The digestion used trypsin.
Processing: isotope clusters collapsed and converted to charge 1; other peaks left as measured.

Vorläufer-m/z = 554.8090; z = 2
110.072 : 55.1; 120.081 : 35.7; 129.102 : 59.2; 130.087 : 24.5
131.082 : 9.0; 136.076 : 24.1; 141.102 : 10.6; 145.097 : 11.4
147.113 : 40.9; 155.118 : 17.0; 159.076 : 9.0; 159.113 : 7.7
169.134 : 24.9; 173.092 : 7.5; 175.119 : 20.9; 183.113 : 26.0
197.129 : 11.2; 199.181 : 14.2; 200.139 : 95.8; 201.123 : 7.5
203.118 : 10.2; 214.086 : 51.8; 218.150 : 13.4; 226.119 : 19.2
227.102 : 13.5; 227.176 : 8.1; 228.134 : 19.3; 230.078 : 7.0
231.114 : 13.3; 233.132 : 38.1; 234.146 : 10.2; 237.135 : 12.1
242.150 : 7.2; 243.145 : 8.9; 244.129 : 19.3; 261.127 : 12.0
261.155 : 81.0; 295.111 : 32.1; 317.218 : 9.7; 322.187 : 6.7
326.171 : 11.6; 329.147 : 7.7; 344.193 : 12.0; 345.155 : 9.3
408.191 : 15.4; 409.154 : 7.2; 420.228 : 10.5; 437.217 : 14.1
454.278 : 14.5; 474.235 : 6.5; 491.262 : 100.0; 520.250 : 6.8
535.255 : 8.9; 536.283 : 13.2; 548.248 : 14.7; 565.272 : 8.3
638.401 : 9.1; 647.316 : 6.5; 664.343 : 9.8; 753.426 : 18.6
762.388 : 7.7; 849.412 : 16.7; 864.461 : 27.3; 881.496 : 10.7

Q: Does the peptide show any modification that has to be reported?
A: No modification to report.

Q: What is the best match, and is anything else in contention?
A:
- NLQDALHVAK (confidence 99%)

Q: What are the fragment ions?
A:
110.072,imm H
129.102,y1-18
130.087,y1-17
147.113,y1
200.139,a2
201.123,y2-17
218.150,y2
228.134,b2
317.218,y3
322.187,ALH internal
437.217,DALH internal
454.278,y4
638.401,y6
753.426,y7
864.461,y8-17

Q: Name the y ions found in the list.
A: y1, y2, y3, y4, y6 and y7.

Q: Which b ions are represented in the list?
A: b2.

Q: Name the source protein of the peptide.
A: T-complex protein 1 subunit gamma (LOC118274007, A0A2H1VVJ7, Spodoptera frugiperda), residues 391 to 400; the same sequence is also encoded elsewhere (other genes: 1).

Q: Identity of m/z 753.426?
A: m/z 753.426, ion y7, the last 7 residues (DALHVAK), charge 1+.